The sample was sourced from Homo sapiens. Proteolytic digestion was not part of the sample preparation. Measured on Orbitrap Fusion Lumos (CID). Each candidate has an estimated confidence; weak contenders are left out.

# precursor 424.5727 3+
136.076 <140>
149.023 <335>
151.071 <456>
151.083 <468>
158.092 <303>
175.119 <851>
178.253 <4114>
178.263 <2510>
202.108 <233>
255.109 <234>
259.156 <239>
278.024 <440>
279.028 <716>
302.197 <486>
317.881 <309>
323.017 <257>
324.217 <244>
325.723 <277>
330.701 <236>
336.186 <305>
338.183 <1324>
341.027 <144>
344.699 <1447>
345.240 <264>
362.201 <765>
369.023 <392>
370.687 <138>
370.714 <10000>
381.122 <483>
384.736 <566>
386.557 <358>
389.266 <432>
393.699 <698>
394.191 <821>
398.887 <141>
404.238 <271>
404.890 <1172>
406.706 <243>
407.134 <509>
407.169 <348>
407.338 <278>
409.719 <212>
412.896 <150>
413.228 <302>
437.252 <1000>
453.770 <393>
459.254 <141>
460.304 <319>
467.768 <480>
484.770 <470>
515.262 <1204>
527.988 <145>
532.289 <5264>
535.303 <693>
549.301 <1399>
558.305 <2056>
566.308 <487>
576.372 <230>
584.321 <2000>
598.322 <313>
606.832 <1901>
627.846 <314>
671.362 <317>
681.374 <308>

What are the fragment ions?
175.119 = y1 | 338.183 = y2 | 437.252 = y3 | 584.321 = y4 | 370.714 = y5^2 | 484.770 = y7^2 | 558.305 = y8^2 | 532.289 = b4 | 344.699 = b5^2 | 467.768 = b7^2 | 549.301 = b8^2 | 158.092 = y1-NH3 | 566.308 = y4-H2O | 362.201 = y5-NH3^2 | 515.262 = b4-NH3 | 671.362 = b5-NH3 | 336.186 = b5-NH3^2 | 409.719 = b6-NH3^2 | 459.254 = b7-NH3^2 | 389.266 = a3 | 136.076 = immonium Y

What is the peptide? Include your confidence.
* RFLDRFVYR (confidence 99%)